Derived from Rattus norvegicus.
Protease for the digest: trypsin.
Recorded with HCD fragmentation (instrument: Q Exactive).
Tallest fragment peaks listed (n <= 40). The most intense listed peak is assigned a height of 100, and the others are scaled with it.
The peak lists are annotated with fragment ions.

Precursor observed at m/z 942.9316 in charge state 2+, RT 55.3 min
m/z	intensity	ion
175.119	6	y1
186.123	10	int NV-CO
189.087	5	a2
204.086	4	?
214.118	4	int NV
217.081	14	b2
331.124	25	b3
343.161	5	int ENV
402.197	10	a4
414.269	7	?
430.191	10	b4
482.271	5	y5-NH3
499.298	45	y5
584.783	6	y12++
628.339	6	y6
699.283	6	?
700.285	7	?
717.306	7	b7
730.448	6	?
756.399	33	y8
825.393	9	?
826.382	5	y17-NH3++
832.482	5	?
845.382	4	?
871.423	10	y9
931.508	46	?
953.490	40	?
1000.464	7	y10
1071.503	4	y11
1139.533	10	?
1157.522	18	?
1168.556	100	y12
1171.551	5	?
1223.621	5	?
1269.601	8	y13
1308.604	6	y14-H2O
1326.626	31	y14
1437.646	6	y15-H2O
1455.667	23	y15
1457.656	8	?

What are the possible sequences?
SENVEGTPAEDGAEPGGLR (99%)